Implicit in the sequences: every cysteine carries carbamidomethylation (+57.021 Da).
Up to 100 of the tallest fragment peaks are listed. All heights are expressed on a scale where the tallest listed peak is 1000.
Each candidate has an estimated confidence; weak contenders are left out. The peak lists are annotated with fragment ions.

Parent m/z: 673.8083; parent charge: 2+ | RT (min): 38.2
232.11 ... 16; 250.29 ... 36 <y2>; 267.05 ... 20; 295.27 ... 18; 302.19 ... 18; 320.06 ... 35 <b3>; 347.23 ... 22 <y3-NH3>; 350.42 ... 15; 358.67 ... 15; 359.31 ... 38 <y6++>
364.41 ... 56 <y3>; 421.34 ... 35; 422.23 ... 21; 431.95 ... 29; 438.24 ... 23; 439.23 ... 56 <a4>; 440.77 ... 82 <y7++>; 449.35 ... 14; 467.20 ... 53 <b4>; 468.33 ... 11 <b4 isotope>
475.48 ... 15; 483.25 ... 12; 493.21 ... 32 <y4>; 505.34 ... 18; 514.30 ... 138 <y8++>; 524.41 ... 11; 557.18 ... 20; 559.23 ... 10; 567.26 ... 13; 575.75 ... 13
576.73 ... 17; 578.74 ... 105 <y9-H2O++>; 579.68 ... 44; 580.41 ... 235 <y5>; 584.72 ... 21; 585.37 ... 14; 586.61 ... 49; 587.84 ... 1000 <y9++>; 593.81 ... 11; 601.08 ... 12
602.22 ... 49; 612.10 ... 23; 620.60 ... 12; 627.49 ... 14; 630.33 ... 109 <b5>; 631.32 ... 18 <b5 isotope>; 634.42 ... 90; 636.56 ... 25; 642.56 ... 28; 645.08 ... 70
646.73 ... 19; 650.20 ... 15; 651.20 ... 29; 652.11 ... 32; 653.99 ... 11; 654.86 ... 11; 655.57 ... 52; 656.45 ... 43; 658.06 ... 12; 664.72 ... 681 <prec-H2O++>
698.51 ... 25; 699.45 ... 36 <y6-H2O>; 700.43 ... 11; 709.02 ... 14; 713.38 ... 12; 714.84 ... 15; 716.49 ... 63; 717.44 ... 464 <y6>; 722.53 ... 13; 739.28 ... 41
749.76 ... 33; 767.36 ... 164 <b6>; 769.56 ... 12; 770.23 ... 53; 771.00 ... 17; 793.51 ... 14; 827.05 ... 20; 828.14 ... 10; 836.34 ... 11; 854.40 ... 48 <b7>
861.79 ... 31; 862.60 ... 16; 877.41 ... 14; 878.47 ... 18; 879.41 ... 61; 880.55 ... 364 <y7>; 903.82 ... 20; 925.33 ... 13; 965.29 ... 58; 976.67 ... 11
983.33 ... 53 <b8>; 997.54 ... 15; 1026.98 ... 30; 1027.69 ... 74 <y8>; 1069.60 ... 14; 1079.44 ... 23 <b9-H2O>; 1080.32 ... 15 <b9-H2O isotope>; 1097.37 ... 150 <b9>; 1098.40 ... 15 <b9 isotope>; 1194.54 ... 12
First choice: GDFFYHSENPK(+6.02), almost certain, 99%
Modified residues: a heavy SILAC label on K11
Formula: C56[13C]6H81N15O19
Cleavages seen: 8 of 10
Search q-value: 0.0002
From protein: Transmembrane protein 43 (Tmem43, Q9DBS1)
Position in protein: 222-232
Species: Mus musculus
Precursor neutral mass: 1345.602 Da

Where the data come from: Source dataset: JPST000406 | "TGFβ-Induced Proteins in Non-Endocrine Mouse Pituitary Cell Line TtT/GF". The specimen is from Mus musculus. Sample details: strain: TtT/GF; material: cultured cells; silac mix: vehicle (light) and TGFβ (heavy); fraction: fraction 8. The proteins were cleaved with trypsin. The data come from LTQ Orbitrap. Fragments were measured at unit resolution, so match them within 0.5 m/z.